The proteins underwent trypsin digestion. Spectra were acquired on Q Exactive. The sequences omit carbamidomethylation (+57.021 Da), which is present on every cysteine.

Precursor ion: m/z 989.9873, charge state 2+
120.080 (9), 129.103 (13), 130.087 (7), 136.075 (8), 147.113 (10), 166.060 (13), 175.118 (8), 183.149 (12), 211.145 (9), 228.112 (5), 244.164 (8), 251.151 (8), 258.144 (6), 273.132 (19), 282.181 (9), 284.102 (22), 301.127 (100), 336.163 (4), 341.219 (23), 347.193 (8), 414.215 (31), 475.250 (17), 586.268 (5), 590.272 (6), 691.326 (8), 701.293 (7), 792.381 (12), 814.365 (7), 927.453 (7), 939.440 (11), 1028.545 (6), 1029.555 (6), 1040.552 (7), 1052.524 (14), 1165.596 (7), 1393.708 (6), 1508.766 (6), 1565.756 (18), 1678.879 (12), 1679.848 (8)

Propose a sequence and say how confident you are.
YHLGN[+0.9840]DIILFTTDGAAEK (prob. 0.98)

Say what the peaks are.
301.127 → b2
414.215 → b3
273.132 → a2
1565.756 → y15
475.250 → y5
1052.524 → y10
129.103 → y1-H2O
792.381 → y8
1678.879 → y16
939.440 → y9
147.113 → y1
120.080 → imm. F
136.075 → imm. Y
691.326 → y7
347.193 → y3
251.151 → int. HL
701.293 → b6
1040.552 → b9
927.453 → b8
130.087 → y1-NH3
814.365 → b7
1165.596 → y11
1393.708 → y13
258.144 → y2-H2O
1508.766 → y14
590.272 → y6
586.268 → b5

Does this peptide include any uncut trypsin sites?
Zero.

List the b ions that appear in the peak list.
b2, b3, b5, b6, b7, b8 and b9.

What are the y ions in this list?
y1, y3, y5, y6, y7, y8, y9, y10, y11, y13, y14, y15 and y16.